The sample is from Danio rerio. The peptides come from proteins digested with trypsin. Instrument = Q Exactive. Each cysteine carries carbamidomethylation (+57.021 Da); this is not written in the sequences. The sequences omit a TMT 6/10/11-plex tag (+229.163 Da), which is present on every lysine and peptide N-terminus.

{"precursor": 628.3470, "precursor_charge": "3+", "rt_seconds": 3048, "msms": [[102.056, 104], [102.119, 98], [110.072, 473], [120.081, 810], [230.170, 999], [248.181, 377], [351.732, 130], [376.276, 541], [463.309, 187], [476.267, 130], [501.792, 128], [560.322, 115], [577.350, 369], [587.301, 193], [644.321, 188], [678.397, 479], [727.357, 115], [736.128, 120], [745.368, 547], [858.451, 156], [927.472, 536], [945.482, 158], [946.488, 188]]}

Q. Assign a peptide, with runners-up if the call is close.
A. DNQGTLSLFTNSK
Posterior probability: 0.99
Also possible: none found

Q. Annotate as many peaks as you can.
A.
376.276 → y1
463.309 → y2
577.350 → y3
678.397 → y4
587.301 → b3
644.321 → b4
745.368 → b5
858.451 → b6
945.482 → b7
560.322 → y3-NH3
727.357 → b5-H2O
927.472 → b7-H2O
120.081 → imm. F
230.170 → intact tag
946.488 → b7 M+1

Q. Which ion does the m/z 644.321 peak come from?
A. The identity of the m/z 644.321 peak is b4: the first 4 residues (DNQG), charge 1+.

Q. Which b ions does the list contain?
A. b3, b4, b5, b6 and b7.

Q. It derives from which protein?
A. Aminomethyltransferase (amt, Q5XJA4), residues 118 to 130.

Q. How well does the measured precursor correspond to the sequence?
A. The calculated m/z is 628.3473, so the error is -0.5 ppm.